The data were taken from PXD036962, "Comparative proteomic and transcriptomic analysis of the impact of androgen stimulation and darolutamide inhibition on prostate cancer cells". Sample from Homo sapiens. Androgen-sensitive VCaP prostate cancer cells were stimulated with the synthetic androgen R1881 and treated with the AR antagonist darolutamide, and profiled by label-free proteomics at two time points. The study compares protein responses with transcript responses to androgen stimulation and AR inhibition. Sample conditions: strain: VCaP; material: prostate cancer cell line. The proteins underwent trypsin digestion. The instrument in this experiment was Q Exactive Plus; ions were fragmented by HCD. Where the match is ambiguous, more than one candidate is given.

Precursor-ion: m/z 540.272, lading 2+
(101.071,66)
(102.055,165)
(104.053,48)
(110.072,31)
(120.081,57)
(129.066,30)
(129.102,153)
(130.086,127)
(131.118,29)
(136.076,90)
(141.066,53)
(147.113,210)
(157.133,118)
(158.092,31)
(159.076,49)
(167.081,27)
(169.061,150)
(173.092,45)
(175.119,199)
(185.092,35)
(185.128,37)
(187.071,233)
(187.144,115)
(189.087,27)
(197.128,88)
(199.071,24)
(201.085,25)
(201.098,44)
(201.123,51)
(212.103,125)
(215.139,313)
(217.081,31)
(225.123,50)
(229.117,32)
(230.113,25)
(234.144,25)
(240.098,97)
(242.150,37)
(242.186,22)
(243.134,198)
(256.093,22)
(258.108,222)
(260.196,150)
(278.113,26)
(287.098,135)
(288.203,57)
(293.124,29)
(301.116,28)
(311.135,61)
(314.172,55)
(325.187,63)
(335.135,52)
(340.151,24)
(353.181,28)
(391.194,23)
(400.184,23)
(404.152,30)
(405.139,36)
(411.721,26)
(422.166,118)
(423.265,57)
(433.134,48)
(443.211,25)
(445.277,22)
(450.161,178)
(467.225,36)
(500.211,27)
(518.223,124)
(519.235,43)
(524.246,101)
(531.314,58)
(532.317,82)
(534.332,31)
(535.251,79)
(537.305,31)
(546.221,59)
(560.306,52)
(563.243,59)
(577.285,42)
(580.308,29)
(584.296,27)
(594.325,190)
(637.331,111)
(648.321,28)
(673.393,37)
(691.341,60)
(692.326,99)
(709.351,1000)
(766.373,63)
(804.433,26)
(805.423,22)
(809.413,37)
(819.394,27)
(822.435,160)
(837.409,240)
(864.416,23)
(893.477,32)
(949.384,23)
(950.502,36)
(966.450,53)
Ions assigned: y_1 +K (147.113), y_2 +L (260.196), y_4 +NY (537.305), y_5 +G (594.325), y_6 +N[Deamidated] (709.351), y_7 +L (822.435), y_7(2+) (411.721), y_8 +A (893.477), y_9 +G (950.502), b_2 +EG (187.071), b_3 +A (258.108), y_1-H2O (129.102), y_1-NH3 (130.086), y_2-H2O (242.186), y_6-NH3 (692.326), b_2-H2O (169.061), b_3-H2O (240.098), b_4-H2O (353.181), a_1 (102.055), a_2 (159.076), a_3 (230.113), int(GAL) (242.150), int(N[Deamidated]GN) (287.098), int(GNY) (335.135), int(NYL) (391.194), int(LN[Deamidated]GN) (400.184), int(N[Deamidated]GNY) (450.161), imm Y (136.076)
Hits:
* EGALN[Deamidated]GNYLK - near certain, 99%
Modified residues: deamidation on N5
Molecular formula: C47H74N12O17
Calculated monoisotopic mass: 1078.5295 Da
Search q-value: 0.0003
Protein match: Formin-binding protein 4 (FNBP4, Q8N3X1)
Residues: 570-579
Organism: Homo sapiens
Residues whose order the peaks leave open: N7-Y8